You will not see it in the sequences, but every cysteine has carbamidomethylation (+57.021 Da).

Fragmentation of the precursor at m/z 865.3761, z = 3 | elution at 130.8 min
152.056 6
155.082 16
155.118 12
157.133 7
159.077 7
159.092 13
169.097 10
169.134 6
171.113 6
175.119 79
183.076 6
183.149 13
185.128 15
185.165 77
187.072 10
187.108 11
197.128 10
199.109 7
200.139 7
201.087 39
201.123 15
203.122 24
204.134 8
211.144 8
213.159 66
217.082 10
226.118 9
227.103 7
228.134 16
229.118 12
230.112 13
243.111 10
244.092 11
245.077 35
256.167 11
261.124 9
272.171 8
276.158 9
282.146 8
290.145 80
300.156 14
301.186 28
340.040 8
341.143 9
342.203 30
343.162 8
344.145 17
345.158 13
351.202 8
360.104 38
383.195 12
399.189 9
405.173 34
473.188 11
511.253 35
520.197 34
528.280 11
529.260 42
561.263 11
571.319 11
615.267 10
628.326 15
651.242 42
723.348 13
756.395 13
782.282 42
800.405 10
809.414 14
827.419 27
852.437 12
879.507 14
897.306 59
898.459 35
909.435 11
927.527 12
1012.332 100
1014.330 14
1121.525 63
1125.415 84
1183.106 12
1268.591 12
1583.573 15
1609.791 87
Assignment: EAVTGAVQAAIDEDVLDDMMDDDR
Confidence: 0.99
Modifications: none | Molecular formula: C104H168N28O45S2 | Precursor mass error: -3.7 ppm | Backbone bonds with an ion: 17 of 23 | Protein: Mechanosensitive ion channel family protein (SPO0557, Q5LVY7) | Observed mass: 2593.106 Da | Residues the ladder does not order: E1-A2, T4-A6, D12-V15
Annotated peaks:
ion	m/z
internal-AI-CO	157.133
internal-TG	159.077
internal-AV	171.113
y1	175.119
b2-H2O	183.076
internal-AI	185.128
internal-VL-CO	185.165
internal-VQ-CO	200.139
b2	201.087
internal-VT	201.123
internal-VL	213.159
internal-DE-CO	217.082
internal-VQ	228.134
internal-ID	229.118
internal-TGA	230.112
internal-DE	245.077
internal-AAI	256.167
b3-H2O	282.146
y2	290.145
b3	300.156
internal-EDV	344.145
internal-DED	360.104
b4-H2O	383.195
y3	405.173
internal-IDED	473.188
b6-H2O	511.253
y4	520.197
b6	529.260
b7	628.326
y5	651.242
b8	756.395
y6	782.282
b9-H2O	809.414
b9	827.419
y7	897.306
b10	898.459
y8	1012.332
y9	1125.415
y13	1583.573

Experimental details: The study's record names Alteromonas macleodii and Ruegeria pomeroyi DSS-3. Experimental condition: strain: DSS-3; material: cells; medium: acetate. Protein digestion was performed with trypsin. The experiment used Orbitrap Fusion as its mass spectrometer.